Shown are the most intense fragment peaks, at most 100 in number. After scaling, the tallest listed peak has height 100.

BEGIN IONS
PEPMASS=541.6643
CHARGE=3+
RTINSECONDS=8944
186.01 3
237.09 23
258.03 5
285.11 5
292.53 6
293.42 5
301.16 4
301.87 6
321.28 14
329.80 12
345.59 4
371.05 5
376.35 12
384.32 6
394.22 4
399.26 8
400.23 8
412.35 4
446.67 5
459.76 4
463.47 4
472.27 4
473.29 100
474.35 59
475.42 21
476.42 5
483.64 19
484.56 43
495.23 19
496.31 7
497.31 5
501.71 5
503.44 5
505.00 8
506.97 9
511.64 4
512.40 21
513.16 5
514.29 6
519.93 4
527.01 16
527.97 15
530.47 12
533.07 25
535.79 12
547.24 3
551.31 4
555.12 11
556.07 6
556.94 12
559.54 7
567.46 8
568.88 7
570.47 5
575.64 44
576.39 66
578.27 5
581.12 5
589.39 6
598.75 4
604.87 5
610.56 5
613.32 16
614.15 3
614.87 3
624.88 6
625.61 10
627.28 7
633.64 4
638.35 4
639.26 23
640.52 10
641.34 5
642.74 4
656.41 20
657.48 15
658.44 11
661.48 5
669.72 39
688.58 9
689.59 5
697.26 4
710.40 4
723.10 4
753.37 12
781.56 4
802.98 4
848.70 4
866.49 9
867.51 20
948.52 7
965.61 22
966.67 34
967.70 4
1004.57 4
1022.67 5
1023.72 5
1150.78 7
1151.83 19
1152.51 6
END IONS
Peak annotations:
376.35 → y1+
473.29 → y2+
658.44 → y4+
329.80 → y4++
484.56 → y7++
613.32 → y10++
669.72 → y11++
399.26 → b3+
512.40 → b4+
656.41 → b6+
753.37 → b7+
866.49 → b8+
965.61 → b9+
483.64 → b9++
1022.67 → b10+
1150.78 → b11+
575.64 → b11++
640.52 → y4-H2O+
638.35 → b6-H2O+
535.79 → precursor-H2O+++
641.34 → y4-H2O+ isotope
ID: WVLIGSPLVGQPK[TMT6plex]
Confidence: 0.99
Mods: a TMT 6/10/11-plex tag on K13
Molecular formula: C75[13C]4H128N17[15N]O18
Theoretical neutral mass: 1621.9759 Da
Explained intensity: 37%
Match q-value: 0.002
Protein match: Integrin alpha-1 (ITGA1, P56199)
Protein positions: 61-73
Observed mass: 1621.971 Da
Order taken from the database: W1-V2, G5-S6

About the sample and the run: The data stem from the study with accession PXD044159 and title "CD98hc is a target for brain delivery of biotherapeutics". The biological material was derived from Homo sapiens. Protease used: trypsin. Spectra from Orbitrap Fusion, fragmentation method CID. The fragment scans are low resolution (about ±0.5 m/z).